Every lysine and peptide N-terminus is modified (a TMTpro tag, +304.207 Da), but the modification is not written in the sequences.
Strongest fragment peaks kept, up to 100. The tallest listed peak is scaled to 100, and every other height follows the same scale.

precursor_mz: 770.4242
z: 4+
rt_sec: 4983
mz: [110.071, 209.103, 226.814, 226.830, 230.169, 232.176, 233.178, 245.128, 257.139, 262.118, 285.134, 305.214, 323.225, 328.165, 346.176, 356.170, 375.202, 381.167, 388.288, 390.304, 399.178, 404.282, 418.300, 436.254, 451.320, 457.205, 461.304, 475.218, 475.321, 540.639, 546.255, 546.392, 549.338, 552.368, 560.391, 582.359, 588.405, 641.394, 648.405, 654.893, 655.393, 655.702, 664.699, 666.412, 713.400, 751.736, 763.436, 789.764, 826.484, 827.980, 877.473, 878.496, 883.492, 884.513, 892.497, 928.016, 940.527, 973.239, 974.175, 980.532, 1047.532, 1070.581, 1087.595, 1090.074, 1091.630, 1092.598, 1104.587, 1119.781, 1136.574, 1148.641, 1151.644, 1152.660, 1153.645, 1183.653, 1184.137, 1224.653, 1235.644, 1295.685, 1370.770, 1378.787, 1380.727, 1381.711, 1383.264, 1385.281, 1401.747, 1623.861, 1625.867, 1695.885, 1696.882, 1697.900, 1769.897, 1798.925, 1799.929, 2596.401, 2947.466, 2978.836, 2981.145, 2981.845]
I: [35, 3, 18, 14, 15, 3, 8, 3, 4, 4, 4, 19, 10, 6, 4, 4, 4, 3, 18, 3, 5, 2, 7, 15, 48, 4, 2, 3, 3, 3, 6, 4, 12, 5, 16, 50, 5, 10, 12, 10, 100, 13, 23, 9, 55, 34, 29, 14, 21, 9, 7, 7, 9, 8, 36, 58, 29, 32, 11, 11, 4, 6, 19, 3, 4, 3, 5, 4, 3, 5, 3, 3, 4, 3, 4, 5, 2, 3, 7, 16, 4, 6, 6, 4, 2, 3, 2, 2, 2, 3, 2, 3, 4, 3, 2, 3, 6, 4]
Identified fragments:
ion	m/z
y1 +K	451.320
y2 +M	582.359
y3 +M	713.400
y4 +L	826.484
y5 +N	940.527
y6 +F	1087.595
y7 +H	1224.653
y8 +A	1295.685
y12	1769.897
b1 +M	436.254
b2 +L	549.338
b3 +V	648.405
b4 +D	763.436
b5 +N	877.473
b6²⁺ +K	655.393
b9²⁺ +PFT	827.980
b10²⁺ +E	892.497
b11²⁺ +A	928.016
b12³⁺ +H	664.699
b14³⁺ +FN	751.736
b15²⁺ +L	1183.653
y13-H2O²⁺	1092.598
b10-H2O²⁺	883.492
AH internal	209.103
PF internal	245.128
HF-CO internal	257.139
FN internal	262.118
HF internal	285.134
PFT-H2O internal	328.165
PFT internal	346.176
AHF internal	356.170
FNL internal	375.202
HFN internal	399.178
PFTE internal	475.218
PFTEA internal	546.255
imm H	110.071
whole tag	305.214
Call: MLVDNKPFTEAHFNLMMK
P(correct): 99%
Calculated monoisotopic mass: 3077.6686 Da | Mass error: -0.3 ppm | Explained intensity: 63% | Backbone bonds with an ion: 15 of 17 | Measured neutral mass: 3077.668 Da | Order taken from the database: P7-T9

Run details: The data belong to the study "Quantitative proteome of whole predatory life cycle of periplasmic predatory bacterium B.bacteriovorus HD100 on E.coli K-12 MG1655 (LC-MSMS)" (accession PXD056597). Sample from Bdellovibrio bacteriovorus HD100. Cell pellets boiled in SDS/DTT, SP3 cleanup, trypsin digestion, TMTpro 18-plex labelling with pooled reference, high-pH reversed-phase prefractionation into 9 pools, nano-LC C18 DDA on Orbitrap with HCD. Proteins were digested with trypsin. The spectra were recorded on Orbitrap Fusion Lumos.